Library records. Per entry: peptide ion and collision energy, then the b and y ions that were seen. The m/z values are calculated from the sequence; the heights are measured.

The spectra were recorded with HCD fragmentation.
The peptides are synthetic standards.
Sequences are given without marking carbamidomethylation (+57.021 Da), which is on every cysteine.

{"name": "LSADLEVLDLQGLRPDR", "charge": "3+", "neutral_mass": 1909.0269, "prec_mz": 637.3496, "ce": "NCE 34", "data": {"705.889": [100, "y12++"], "898.979": [93, "y16++"], "641.367": [90, "y11++"], "762.425": [88, "b14++"], "762.431": [88, "y13++"], "477.778": [81, "y8++"], "855.463": [80, "y15++"], "819.944": [62, "y14++"], "591.833": [54, "y10++"], "175.119": [47, "y1"], "201.123": [39, "b2"], "387.187": [27, "b4"], "535.291": [18, "y9++"], "1182.659": [3, "y10"], "954.548": [3, "y8"], "421.236": [3, "y7++"], "500.271": [3, "b5"], "810.951": [2, "b15++"]}}

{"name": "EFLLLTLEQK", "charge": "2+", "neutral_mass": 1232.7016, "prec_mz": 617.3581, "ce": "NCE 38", "data": {"277.118": [100, "b2"], "731.430": [79, "y6"], "618.346": [63, "y5"], "147.113": [47, "y1"], "517.298": [41, "y4"], "844.514": [33, "y7"], "275.171": [30, "y2"], "404.214": [25, "y3"], "390.202": [22, "b3"], "957.598": [19, "y8"], "616.370": [17, "b5"]}}

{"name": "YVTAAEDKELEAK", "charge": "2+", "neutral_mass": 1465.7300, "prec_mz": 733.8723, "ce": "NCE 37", "data": {"263.139": [100, "b2"], "1204.606": [85, "y11"], "218.150": [72, "y2"], "1032.521": [66, "y9"], "717.414": [40, "y6"], "1103.558": [40, "y10"], "147.113": [40, "y1"], "832.441": [38, "y7"], "961.484": [37, "y8"], "602.806": [36, "y11++"], "460.277": [34, "y4"], "364.187": [31, "b3"], "589.319": [30, "y5"], "516.764": [28, "y9++"], "552.283": [22, "y10++"], "347.193": [17, "y3"], "1007.468": [8, "b9"], "652.341": [7, "y12++"], "435.224": [6, "b4"], "1303.674": [5, "y12"], "481.245": [4, "y8++"], "416.724": [4, "y7++"], "1120.552": [3, "b10"], "506.261": [3, "b5"], "750.330": [3, "b7"]}}

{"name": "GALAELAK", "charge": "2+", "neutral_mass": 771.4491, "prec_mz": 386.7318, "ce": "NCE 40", "data": {"147.113": [100, "y1"], "129.066": [72, "b2"], "218.150": [58, "y2"], "531.314": [50, "y5"], "358.221": [23, "y7++"], "331.234": [23, "y3"], "460.277": [16, "y4"], "644.398": [12, "y6"]}}

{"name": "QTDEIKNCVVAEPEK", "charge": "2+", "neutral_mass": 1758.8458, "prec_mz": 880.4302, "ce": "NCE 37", "data": {"373.208": [100, "y3"], "147.113": [23, "y1"], "502.251": [18, "y4"], "1045.498": [17, "y9"], "1173.593": [15, "y10"], "573.288": [14, "y5"], "474.183": [13, "b4"], "276.155": [12, "y2"], "931.455": [10, "y8"]}}